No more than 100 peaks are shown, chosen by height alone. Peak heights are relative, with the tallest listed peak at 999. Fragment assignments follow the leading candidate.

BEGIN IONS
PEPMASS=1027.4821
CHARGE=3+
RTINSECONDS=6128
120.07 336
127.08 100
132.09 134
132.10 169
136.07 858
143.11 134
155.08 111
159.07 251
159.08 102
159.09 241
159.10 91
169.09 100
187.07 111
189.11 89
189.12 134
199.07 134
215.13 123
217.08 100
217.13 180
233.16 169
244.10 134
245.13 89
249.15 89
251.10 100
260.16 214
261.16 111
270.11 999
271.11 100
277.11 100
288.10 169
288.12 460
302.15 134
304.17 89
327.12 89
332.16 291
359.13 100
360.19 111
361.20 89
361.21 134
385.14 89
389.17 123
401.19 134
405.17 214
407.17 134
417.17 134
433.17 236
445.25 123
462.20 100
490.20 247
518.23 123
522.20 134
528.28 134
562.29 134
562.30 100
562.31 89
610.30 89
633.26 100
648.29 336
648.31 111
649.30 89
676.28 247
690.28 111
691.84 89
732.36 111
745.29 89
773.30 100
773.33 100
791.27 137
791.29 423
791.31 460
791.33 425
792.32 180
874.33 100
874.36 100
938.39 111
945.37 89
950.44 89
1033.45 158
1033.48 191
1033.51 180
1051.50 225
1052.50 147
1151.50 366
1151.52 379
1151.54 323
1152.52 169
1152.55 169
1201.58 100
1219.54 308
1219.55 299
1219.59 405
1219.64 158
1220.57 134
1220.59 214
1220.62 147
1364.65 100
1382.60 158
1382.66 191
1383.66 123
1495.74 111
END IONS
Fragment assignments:
189.12	y2
260.16	y3
361.21	y4
1151.50	y11
562.30	b5
950.44	b9
1219.55	b12
1382.60	b13
1033.45	b10-H2O
233.16	a2
Match: FLGPFSEGDTPAYLTGEFPGDYGWDTAGL (very likely, 90%)
Modified residues: none
Formula: C144H194N30O46
Monoisotopic mass: 3079.3763 Da
Precursor mass error: +15.6 ppm
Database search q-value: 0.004
Cleavage: one end was not made by the enzyme
Order not shown by the fragments: F1-F5, S6-D9, T10-A12, L14-F18, P19-D25, G28-L29

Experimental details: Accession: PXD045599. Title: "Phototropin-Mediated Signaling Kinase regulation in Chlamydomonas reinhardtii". Organism: Chlamydomonas reinhardtii. Peptides were produced with trypsin as the protease. Measurements were performed with TripleTOF 5600 as the instrument.